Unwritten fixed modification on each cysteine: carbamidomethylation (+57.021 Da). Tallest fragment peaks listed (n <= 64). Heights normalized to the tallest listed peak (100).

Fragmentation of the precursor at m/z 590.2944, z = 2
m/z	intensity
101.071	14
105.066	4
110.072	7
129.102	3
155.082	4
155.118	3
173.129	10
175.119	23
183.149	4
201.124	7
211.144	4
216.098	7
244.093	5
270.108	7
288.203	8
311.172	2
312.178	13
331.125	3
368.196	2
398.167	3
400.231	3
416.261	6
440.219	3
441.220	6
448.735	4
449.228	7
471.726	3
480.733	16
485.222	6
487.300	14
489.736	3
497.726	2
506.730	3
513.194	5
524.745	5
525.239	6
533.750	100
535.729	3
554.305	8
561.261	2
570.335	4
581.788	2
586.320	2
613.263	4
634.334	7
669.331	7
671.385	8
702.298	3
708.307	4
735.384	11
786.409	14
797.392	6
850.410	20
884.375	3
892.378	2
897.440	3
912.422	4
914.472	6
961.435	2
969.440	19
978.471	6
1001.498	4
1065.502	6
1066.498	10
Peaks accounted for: y1 +R = 175.119, y2 +H = 312.178, y3 +E = 441.220, y4 +I = 554.305, y5 +D = 669.331, y6 +Q = 797.392, y7 +D = 912.422, y8 +G = 969.440, y8^2 = 485.222, y9 +P = 1066.498, y9^2 = 533.750, b2 +IP = 211.144, y9-18^2 = 524.745, y9-17^2 = 525.239, a2 = 183.149, internal-PG = 155.082, internal-DQ-28 = 216.098, internal-DQ = 244.093, internal-PGD = 270.108, internal-PGDQ = 398.167, internal-PGDQD = 513.194, Q immonium = 101.071, H immonium = 110.072
Possible identities:
  IPGDQDIEHR (99%)
Mods: none
Elemental formula: C49H78N16O18
Calculated monoisotopic mass: 1178.5680 Da
Mass error: +5.3 ppm
Matched intensity: 55%
From protein: Pyruvate dehydrogenase E1 component (C7S16_1347, A0AAW9D3Y3)
Residues: 80-89
Taxon: Burkholderia thailandensis
Neutral mass: 1178.574 Da

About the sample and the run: The study covers Homo sapiens and Burkholderia thailandensis. Protease for the digest: trypsin. Data were collected on Q Exactive.